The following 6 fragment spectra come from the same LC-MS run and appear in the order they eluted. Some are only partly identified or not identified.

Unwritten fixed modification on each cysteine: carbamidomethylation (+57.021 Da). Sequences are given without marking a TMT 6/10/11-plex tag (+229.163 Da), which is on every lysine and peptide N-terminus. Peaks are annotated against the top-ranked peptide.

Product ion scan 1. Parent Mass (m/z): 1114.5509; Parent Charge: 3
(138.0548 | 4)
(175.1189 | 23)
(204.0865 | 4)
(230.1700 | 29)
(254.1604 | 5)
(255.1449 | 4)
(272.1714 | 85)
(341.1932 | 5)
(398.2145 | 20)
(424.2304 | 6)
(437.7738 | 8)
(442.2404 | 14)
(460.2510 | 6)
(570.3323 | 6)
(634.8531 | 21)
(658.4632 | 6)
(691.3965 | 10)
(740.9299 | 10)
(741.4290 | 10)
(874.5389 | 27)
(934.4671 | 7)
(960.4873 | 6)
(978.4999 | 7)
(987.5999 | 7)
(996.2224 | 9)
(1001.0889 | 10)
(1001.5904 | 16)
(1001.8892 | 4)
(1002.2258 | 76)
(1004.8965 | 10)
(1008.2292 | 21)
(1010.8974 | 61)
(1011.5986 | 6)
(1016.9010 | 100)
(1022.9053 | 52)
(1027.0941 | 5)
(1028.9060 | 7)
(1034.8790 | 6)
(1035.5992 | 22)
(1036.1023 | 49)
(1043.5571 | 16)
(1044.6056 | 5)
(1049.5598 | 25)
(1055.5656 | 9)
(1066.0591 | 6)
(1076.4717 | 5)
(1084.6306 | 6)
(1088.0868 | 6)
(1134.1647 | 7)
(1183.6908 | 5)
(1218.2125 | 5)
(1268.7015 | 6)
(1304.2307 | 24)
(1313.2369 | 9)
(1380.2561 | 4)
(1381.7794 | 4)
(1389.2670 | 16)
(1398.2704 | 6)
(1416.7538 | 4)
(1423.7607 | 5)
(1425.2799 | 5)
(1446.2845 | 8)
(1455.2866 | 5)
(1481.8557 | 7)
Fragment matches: 175.12 [y1 +R], 272.17 [y2 +P], 658.46 [b2 +AK], 874.54 [b4 +TD], 437.77 [b4 2+], 1011.60 [b5 +H], 570.33 [b7 2+ +GA], 1268.70 [b8 +E], 634.85 [b8 2+], 1381.78 [b9 +I], 691.40 [b9 2+], 740.93 [b10 2+ +V], 1001.09 [b12 2+ +YK], 254.16 [y2-H2O], 255.14 [y2-NH3], 341.19 [y3-H3PO4], 442.24 [y4-H3PO4], 1076.47 [y10-H3PO4], 1035.60 [b13-H3PO4 2+], 230.17 [tag ion], 741.43 [b10 2+ 13C], 1001.59 [b12 2+ 13C], 1036.10 [b13-H3PO4 2+ 13C]
Putative IDs:
1) AKTDHGAEIVYKS(ph)PVVS(ph)GDTS(ph)PR (prob. 98%)
Mods: phosphorylation on S13, phosphorylation on S17 and phosphorylation on S21
Matched intensity: 39%
Neutral mass: 3340.631 Da

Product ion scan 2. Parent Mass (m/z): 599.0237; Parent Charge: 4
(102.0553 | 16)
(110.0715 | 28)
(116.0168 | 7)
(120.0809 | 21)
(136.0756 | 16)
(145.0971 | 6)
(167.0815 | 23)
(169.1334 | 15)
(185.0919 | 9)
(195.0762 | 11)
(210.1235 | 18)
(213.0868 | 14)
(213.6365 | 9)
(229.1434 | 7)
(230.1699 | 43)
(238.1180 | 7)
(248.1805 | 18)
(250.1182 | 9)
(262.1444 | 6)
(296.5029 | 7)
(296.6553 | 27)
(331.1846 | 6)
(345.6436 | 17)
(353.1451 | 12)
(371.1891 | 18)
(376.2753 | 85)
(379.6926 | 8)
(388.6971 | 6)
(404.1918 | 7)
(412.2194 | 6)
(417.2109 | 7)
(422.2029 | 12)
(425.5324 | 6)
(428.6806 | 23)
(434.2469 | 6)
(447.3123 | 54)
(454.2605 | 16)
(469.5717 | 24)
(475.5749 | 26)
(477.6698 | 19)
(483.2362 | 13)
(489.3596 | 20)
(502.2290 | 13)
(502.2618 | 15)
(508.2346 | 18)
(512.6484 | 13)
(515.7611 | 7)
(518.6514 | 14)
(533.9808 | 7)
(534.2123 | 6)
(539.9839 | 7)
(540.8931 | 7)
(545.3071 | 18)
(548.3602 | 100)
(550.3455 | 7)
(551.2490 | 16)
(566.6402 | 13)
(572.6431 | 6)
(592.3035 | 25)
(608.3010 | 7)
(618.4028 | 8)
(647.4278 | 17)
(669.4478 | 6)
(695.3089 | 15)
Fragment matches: 376.28 [y1 +K], 447.31 [y2 +A], 548.36 [y3 +T], 647.43 [y4 +V], 454.26 [b2 +SH], 262.14 [b3-H3PO4 2+], 345.64 [b4-H3PO4 2+], 477.67 [b6-H3PO4 2+], 534.21 [b7-H3PO4 2+], 110.07 [immonium H], 230.17 [tag ion]
Putative IDs:
1) SHS(ph)S(ph)PS(ph)LNPDASPVTAK (prob. 65%)
2) SHS(ph)S(ph)PSLNPDAS(ph)PVTAK (prob. 25%)
Neutral mass: 2392.066 Da

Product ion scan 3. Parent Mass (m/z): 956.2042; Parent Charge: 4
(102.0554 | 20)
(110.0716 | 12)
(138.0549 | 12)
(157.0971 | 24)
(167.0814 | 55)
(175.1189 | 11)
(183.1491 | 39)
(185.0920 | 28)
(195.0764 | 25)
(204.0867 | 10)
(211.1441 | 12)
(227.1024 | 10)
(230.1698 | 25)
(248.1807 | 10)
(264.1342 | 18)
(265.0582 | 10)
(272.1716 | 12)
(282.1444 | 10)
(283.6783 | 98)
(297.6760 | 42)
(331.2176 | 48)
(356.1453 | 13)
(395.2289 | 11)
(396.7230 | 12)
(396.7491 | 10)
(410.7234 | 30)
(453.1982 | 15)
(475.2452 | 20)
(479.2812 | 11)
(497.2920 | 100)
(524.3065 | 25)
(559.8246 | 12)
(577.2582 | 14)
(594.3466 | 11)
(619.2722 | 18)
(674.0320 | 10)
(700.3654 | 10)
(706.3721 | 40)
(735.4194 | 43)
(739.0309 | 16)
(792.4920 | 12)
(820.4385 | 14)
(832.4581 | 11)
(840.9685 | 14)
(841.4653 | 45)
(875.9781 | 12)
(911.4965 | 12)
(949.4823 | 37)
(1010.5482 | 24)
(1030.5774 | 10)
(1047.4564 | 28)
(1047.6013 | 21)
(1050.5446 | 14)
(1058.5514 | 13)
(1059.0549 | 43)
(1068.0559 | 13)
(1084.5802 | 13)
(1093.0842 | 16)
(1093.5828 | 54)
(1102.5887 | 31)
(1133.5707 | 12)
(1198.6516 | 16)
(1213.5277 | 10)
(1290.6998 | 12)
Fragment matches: 175.12 [y1 +R], 272.17 [y2 +P], 396.75 [y7 2+], 1047.60 [y10 +PAS], 524.31 [y10 2+], 559.82 [y11 2+ +A], 735.42 [y14 2+ +HTL], 840.97 [y16 2+ +PN], 331.22 [b1 +T], 1047.46 [b7], 1030.58 [y10-NH3], 832.46 [y16-NH3 2+], 497.29 [b3-H3PO4], 577.26 [b3-H2O], 594.35 [b4-H3PO4], 820.44 [b6-H3PO4], 949.48 [b7-H3PO4], 1133.57 [b9-H3PO4], 1213.53 [b9-H2O], 264.13 [internal PSP-H2O], 282.14 [internal PSP], 356.15 [internal PEE], 395.23 [internal PSPL], 453.20 [internal PPEE], 102.06 [immonium E], 110.07 [immonium H], 230.17 [tag ion]
Putative IDs:
1) TPS(ph)PPEEPSPLPS(ph)PTAS(ph)PNHTLAPASPAPVRPR (prob. 45%)
2) TPS(ph)PPEEPS(ph)PLPSPTAS(ph)PNHTLAPASPAPVRPR (prob. 15%)
3) TPS(ph)PPEEPS(ph)PLPS(ph)PTASPNHTLAPASPAPVRPR (prob. 15%)
4) TPS(ph)PPEEPSPLPSPT(ph)AS(ph)PNHTLAPASPAPVRPR (prob. 5%)
Neutral mass: 3820.788 Da

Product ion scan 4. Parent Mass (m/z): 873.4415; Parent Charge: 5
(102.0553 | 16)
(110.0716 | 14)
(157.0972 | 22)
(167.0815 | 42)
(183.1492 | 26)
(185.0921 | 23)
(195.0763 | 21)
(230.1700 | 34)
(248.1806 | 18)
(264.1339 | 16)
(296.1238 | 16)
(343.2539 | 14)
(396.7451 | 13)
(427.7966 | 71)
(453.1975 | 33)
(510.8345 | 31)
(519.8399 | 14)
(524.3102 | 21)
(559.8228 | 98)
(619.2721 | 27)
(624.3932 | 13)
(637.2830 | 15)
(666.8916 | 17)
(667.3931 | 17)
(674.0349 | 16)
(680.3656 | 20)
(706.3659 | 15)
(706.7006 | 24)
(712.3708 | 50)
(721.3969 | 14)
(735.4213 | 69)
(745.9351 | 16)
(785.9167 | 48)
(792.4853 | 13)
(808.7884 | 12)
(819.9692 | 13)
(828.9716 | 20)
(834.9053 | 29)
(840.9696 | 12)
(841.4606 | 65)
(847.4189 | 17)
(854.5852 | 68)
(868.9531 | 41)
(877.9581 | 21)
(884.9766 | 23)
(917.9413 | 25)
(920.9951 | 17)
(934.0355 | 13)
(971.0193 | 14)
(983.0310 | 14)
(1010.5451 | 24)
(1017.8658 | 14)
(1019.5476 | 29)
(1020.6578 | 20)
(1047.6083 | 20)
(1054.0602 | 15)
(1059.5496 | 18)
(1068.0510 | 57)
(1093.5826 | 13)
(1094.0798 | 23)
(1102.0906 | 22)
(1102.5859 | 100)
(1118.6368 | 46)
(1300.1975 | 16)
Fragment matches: 624.39 [y5], 792.49 [y7 +PA], 396.75 [y7 2+], 1047.61 [y10 +PAS], 524.31 [y10 2+], 1118.64 [y11 +A], 559.82 [y11 2+], 666.89 [y13 2+ +TL], 735.42 [y14 2+ +H], 840.97 [y16 2+ +PN], 706.37 [y20 3+], 343.25 [b1 +I], 834.91 [b10 2+], 1102.09 [y22-H3PO4 2+], 854.59 [b4-H3PO4], 427.80 [b4-H3PO4 2+], 721.40 [b9-H3PO4 2+], 785.92 [b10-H3PO4 2+], 877.96 [b12-H3PO4 2+], 917.94 [b12-H2O 2+], 983.03 [b14-H3PO4 2+], 453.20 [internal PPEE], 637.28 [internal PPEEPS], 102.06 [immonium E], 110.07 [immonium H], 230.17 [tag ion], 667.39 [y13 2+ 13C], 706.70 [y20 3+ 13C]
Putative IDs:
1) IAKT(ph)PS(ph)PPEEPSPLPSPTAS(ph)PNHTLAPASPAPVRPR (prob. 30%)
2) IAKT(ph)PS(ph)PPEEPSPLPS(ph)PTASPNHTLAPASPAPVRPR (prob. 20%)
3) IAKT(ph)PSPPEEPS(ph)PLPSPTAS(ph)PNHTLAPASPAPVRPR (prob. 15%)
4) IAKT(ph)PSPPEEPS(ph)PLPS(ph)PTASPNHTLAPASPAPVRPR (prob. 10%)
Neutral mass: 4362.171 Da

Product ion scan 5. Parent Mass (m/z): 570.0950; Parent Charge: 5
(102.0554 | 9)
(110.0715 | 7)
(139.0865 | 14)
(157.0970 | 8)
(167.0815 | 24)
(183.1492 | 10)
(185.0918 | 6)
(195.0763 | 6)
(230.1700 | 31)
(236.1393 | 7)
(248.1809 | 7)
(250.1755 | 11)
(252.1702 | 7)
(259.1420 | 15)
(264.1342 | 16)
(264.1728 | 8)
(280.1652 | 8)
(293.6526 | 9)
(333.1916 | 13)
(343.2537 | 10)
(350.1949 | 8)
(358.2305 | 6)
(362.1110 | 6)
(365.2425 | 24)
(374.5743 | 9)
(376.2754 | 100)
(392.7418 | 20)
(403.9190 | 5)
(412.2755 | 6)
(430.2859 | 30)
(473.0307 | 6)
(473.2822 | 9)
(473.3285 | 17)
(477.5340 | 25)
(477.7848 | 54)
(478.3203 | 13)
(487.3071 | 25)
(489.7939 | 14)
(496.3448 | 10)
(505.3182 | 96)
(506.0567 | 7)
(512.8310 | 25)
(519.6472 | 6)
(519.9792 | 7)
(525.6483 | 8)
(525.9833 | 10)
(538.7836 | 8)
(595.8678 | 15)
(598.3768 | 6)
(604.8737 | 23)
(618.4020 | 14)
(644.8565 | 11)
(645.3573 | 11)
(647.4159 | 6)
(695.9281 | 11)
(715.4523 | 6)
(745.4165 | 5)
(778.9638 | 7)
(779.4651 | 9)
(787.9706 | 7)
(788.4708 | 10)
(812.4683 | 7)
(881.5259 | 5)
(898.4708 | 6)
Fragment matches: 376.28 [y1 +K], 505.32 [y2 +E], 618.40 [y3 +I], 715.45 [y4 +P], 358.23 [y4 2+], 538.78 [y7 2+ +PPS(ph)], 343.25 [b1 +L], 430.29 [b2 +S], 598.38 [b4 +PA], 478.32 [b5 2+ +K], 487.31 [y2-H2O], 392.74 [y5-H3PO4 2+], 881.53 [y6-H3PO4], 489.79 [y7-H3PO4 2+], 412.28 [b2-H2O], 512.83 [b6-H3PO4 2+], 604.87 [b8-H3PO4 2+], 644.86 [b8-H2O 2+], 157.10 [internal SP-CO], 167.08 [internal SP-H2O], 185.09 [internal SP], 362.11 [internal PS(ph)P], 102.06 [immonium E], 230.17 [tag ion], 645.36 [b8-H2O 2+ 13C]
Putative IDs:
1) LSPAKS(ph)PSLSPS(ph)PPS(ph)PIEK (prob. 50%)
2) LSPAKS(ph)PSLS(ph)PSPPS(ph)PIEK (prob. 40%)
3) LSPAKS(ph)PS(ph)LSPSPPS(ph)PIEK (prob. 5%)
Neutral mass: 2845.439 Da

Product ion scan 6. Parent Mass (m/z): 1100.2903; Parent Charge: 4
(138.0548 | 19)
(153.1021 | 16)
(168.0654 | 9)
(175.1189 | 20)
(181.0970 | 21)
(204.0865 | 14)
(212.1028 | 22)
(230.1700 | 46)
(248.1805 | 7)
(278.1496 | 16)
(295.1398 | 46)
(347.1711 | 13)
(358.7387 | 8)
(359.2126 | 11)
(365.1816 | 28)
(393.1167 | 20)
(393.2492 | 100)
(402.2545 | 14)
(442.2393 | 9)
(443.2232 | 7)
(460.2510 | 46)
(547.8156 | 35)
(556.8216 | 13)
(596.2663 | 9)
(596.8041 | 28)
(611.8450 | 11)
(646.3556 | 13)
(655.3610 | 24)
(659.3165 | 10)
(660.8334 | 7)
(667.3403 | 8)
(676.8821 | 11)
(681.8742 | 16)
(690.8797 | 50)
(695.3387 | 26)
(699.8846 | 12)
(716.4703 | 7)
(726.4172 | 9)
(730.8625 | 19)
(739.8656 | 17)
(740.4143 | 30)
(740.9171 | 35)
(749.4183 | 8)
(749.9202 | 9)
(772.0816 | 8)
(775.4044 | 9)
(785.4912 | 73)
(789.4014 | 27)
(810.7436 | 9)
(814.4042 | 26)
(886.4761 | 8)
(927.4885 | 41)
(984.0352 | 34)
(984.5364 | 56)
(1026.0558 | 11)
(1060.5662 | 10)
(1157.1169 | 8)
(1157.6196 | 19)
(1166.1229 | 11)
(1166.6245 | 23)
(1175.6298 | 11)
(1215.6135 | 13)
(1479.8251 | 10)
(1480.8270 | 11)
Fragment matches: 175.12 [y1 +R], 460.25 [y4 +PTS], 814.40 [y7 +PQE], 927.49 [y8 +L], 984.04 [y15 2+], 359.21 [b1 +E], 716.47 [b2 +K], 358.74 [b2 2+], 442.24 [b3 2+ +S(ph)], 596.80 [b6 2+ +PPD], 660.83 [b7 2+ +Q], 739.87 [b9 2+ +SA], 789.40 [b10 2+ +V], 443.22 [y4-NH3], 1166.12 [y19-H3PO4 2+], 785.49 [b3-H3PO4], 393.25 [b3-H3PO4 2+], 547.82 [b6-H3PO4 2+], 611.85 [b7-H3PO4 2+], 655.36 [b8-H3PO4 2+], 695.34 [b8-H2O 2+], 690.88 [b9-H3PO4 2+], 730.86 [b9-H2O 2+], 1479.83 [b10-H3PO4], 740.41 [b10-H3PO4 2+], 212.10 [internal PN], 393.12 [internal PNT(ph)], 596.27 [internal PPDQSA], 230.17 [tag ion], 740.92 [b10-H3PO4 2+ 13C], 984.54 [y15 2+ 13C], 1166.62 [y19-H3PO4 2+ 13C], 1480.83 [b10-H3PO4 13C]
Putative IDs:
1) EKS(ph)PPDQSAVPNT(ph)PPST(ph)PVKLEEDLPQEPTSR (prob. 65%)
2) EKS(ph)PPDQSAVPNT(ph)PPS(ph)TPVKLEEDLPQEPTSR (prob. 20%)
Neutral mass: 4397.132 Da

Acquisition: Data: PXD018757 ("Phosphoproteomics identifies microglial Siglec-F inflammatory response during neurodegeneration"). The specimen is from Mus musculus. Urea lysis, trypsin digestion, TMT 6/10-plex labelling, pTyr IP plus IMAC, pSer/pThr motif IP, high-pH fractionation, Fe-NTA; nanoLC-MS/MS on Q Exactive Plus/HF-X Orbitrap, HCD. Sample details: method: TMT labelled, phosphopeptide enrichment, LC-MS/MS. Protein cleavage by trypsin. The technique used to fragment the peptides was HCD.